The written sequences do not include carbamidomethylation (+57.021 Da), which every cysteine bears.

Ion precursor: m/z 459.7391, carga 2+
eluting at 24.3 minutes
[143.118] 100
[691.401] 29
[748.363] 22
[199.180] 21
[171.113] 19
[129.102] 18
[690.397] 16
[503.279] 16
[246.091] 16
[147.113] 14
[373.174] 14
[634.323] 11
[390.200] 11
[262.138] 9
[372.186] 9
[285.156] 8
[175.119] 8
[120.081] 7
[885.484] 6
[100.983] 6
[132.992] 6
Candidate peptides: {"GINMLQDK": "99%"}
Modifications: none | Theoretical neutral mass: 917.4641 Da | Share of listed intensity explained: 73% | Backbone bonds with an ion: 6 of 7 | Measured neutral mass: 917.464 Da
Fragment ions: {"y1-H2O": 129.102, "a2": 143.118, "y1": 147.113, "b2": 171.113, "internal NM": 246.091, "y2": 262.138, "b3": 285.156, "y3-H2O": 372.186, "y3-NH3": 373.174, "y3": 390.200, "y4": 503.279, "y5": 634.323, "y6": 748.363}

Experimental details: Sample details: organism: Plasmodium falciparum. Protein digestion was performed with trypsin. Fragment ions were generated by HCD.